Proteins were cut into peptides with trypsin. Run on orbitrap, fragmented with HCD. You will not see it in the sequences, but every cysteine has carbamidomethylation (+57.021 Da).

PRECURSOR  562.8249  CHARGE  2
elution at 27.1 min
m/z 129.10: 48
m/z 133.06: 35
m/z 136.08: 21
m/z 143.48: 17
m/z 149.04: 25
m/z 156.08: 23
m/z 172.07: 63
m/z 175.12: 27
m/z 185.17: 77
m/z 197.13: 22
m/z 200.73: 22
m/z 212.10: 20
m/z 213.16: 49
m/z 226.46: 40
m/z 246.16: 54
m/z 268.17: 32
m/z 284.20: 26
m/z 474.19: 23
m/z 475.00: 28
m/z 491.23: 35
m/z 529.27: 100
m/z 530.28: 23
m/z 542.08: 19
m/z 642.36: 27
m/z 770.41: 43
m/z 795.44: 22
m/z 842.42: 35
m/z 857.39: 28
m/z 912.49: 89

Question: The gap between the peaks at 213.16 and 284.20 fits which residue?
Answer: They sit 71.04 apart, and that matches alanine (A) (residue mass 71.04).

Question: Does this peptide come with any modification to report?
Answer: None.

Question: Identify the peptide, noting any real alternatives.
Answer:
  VLAAQLPADAR - firm

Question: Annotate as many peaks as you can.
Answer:
* 529.27 = y5
* 912.49 = y9
* 185.17 = a2
* 246.16 = y2
* 213.16 = b2
* 770.41 = y7
* 642.36 = y6
* 175.12 = y1
* 284.20 = b3